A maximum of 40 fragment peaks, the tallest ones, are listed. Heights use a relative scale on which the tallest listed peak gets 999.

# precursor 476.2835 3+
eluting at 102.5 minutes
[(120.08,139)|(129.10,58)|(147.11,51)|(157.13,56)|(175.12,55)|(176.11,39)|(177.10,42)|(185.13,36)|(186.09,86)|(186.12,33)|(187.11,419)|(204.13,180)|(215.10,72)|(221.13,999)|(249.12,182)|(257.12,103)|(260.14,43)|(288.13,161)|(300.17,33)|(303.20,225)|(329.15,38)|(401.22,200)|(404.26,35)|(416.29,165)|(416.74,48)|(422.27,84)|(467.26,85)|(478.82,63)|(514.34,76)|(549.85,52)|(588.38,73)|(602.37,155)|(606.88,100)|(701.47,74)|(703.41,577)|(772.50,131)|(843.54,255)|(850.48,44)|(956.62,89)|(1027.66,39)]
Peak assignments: 175.12 is y1; 404.26 is y3; 588.38 is y4; 701.47 is y5; 772.50 is y6; 843.54 is y7; 422.27 is y7^2+; 956.62 is y8; 478.82 is y8^2+; 1027.66 is y9; 514.34 is y9^2+; 549.85 is y10^2+; 606.88 is y11^2+; 215.10 is b2; 329.15 is b3; 187.11 is a2; 257.12 is NAA internal
Putative peptide: DVNAAIAAIK(prop)TKR
Conf.: moderate, 80%
Other possibilities: DVNAAIAAIKTK(prop)R (very low, 10%)
Observed mass: 1425.829 Da

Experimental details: Organisms in this study: Escherichia coli and Homo sapiens. Sample details: strain: A549; material: cells; treatment: 4% formaldehyde fixation; dose: 1 mM labeling reagent; time: 30 min labeling; medium: Ham's F-12K with 10% FBS. The digest was prepared with trypsin. How were the spectra acquired? On Orbitrap Eclipse, using HCD.